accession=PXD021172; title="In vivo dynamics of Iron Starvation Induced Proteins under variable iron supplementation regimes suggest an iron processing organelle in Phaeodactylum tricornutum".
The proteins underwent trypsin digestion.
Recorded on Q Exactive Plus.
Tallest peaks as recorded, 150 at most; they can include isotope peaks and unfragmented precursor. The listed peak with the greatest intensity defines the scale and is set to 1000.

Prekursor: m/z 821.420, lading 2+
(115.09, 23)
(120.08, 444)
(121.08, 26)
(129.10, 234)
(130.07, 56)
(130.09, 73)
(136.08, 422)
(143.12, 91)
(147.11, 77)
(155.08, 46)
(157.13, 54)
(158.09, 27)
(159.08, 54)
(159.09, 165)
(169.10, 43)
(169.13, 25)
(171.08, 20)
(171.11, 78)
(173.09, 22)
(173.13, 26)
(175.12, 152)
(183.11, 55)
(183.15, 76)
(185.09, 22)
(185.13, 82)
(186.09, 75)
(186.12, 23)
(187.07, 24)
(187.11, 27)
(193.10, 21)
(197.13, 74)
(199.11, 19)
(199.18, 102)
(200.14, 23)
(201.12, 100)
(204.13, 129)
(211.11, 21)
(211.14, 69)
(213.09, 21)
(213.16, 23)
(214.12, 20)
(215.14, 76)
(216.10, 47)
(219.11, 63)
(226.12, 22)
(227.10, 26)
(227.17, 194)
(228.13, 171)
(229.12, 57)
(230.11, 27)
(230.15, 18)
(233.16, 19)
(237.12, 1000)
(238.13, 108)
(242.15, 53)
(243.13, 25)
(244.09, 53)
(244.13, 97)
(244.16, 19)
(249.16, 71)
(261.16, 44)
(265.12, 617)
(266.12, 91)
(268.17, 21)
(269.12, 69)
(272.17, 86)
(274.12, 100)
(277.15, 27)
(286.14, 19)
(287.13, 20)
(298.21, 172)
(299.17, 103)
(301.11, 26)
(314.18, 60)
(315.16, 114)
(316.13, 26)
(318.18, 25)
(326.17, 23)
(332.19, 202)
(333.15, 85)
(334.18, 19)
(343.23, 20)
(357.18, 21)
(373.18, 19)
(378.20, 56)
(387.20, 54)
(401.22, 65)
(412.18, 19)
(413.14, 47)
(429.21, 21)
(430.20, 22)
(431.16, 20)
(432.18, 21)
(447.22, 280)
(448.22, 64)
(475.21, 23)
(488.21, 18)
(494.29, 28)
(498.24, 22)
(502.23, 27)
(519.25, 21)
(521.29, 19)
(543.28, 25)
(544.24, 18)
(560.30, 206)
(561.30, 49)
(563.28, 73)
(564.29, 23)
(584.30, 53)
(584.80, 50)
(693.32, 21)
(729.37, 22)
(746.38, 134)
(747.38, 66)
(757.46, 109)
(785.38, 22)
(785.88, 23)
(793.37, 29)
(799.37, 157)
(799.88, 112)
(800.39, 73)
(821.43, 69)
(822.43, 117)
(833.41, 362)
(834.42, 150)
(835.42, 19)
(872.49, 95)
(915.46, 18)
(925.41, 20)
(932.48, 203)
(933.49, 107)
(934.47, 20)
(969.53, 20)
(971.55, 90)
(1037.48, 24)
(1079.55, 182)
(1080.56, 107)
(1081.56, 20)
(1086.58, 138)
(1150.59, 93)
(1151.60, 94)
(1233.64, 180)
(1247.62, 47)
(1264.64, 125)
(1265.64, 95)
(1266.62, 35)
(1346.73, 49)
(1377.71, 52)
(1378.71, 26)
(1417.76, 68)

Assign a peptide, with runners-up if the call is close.
1) TYINAFVSWLDQGK (very strong)

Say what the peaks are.
a2 = 237.12 | b2 = 265.12 | Imm-F = 120.08 | Imm-Y = 136.08 | y7 = 833.41 | y4 = 447.22 | y1-H2O = 129.10 | y5 = 560.30 | y8 = 932.48 | y3 = 332.19 | y9 = 1079.55 | internal-IN = 228.13 | Imm-W = 159.09 | y7 M+1 = 834.42 | y6 = 746.38 | y2 = 204.13 | y11 = 1264.64 | y3-NH3 = 315.16 | a2 M+1 = 238.13 | y9 M+1 = 1080.56 | y8 M+1 = 933.49 | internal-INA = 299.17 | internal-LD-CO = 201.12 | internal-SW = 274.12 | y11 M+1 = 1265.64 | y10 M+1 = 1151.60 | y10 = 1150.59 | b2 M+1 = 266.12 | internal-NAF = 333.15 | y1 = 147.11 | internal-NA = 186.09 | y1-NH3 = 130.09 | b5 = 563.28 | internal-YI-CO = 249.16 | y6 M+1 = 747.38 | y4 M+1 = 448.22 | internal-AF = 219.11 | y3-H2O = 314.18 | internal-LD = 229.12 | b3 = 378.20 | internal-SWL = 387.20 | internal-DQ = 244.09 | y12 = 1377.71 | internal-DQ-CO = 216.10 | y2-NH3 = 187.11 | internal-NA-CO = 158.09 | internal-YI = 277.15 | Imm-F M+1 = 121.08 | internal-DQG = 301.11 | y12 M+1 = 1378.71 | y5-NH3 = 543.28 | internal-AFV = 318.18 | y2-H2O = 186.12 | b5 M+1 = 564.29 | internal-IN-CO = 200.14 | b4-NH3 = 475.21 | y4-NH3 = 430.20 | y4-H2O = 429.21 | internal-LDQ = 357.18 | b6-NH3 = 693.32 | y9 M+2 = 1081.56 | internal-VSW = 373.18 | internal-FVS = 334.18 | y7 M+2 = 835.42 | y8-NH3 = 915.46

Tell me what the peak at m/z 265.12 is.
m/z 265.12 is due to b2, that is, the first 2 residues (TY), charge 1+.